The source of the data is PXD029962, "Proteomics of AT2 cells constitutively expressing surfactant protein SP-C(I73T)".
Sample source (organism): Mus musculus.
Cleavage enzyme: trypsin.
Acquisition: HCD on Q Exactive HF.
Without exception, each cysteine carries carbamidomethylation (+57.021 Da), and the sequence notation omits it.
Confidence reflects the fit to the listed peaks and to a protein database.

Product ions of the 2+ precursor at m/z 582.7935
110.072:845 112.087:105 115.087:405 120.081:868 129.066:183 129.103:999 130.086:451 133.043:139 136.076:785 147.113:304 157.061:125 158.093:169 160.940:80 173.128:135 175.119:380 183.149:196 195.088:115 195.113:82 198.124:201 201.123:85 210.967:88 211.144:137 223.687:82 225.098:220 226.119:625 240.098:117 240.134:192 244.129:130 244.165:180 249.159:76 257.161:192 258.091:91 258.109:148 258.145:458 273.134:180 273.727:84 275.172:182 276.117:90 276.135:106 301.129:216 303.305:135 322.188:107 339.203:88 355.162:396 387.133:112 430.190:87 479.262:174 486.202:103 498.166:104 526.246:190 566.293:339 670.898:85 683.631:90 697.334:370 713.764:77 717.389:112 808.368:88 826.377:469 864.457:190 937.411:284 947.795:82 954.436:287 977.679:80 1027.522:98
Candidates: {"LPQEMSGFQK": 0.99}
PTMs: none
Calculated mass: 1163.5645 Da
Precursor mass error: +6.8 ppm
Cleavages seen: 8 of 9
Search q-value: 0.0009
Taxon: Mus musculus
Order not shown by the fragments: G7-F8
Marked peaks:
129.103 → y1-H2O
120.081 → immonium F
826.377 → y7
258.145 → y2-NH3
130.086 → y1-NH3
355.162 → internal PQE
697.334 → y6
566.293 → y5
147.113 → y1
954.436 → y8
937.411 → y8-NH3
183.149 → a2
257.161 → y2-H2O
526.246 → y9^2
275.172 → y2
479.262 → y4
211.144 → b2
486.202 → internal PQEM
808.368 → y7-H2O
339.203 → b3